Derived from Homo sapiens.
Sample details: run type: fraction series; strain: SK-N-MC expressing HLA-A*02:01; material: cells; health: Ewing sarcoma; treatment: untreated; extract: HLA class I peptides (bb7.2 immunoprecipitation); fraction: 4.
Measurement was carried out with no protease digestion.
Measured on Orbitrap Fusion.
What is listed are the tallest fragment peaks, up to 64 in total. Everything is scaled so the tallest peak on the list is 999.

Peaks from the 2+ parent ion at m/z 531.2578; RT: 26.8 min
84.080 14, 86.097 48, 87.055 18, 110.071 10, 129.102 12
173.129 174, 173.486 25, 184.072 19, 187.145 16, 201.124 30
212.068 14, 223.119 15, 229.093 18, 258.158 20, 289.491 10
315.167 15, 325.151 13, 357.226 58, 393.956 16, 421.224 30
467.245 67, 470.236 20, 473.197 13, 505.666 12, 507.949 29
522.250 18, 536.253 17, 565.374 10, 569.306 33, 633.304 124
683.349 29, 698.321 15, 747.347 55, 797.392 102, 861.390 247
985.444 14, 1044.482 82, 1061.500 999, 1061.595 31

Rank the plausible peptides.
SINNPDM(+15.99)RV, probability 99%

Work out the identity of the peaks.
y(3) at 421.224, y(4) at 536.253, y(5) at 633.304, y(6) at 747.347, y(7) at 861.390, b(2) at 201.124, b(3) at 315.167, y(3)-CH4SO at 357.226, y(5)-CH4SO at 569.306, y(6)-CH4SO at 683.349, y(7)-CH4SO at 797.392, a(2) at 173.129, precursor-H2O++ at 522.250, Imm-L/I at 86.097, Imm-N at 87.055

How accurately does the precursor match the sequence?
Calculated m/z 531.2558 implies an error of +3.7 ppm.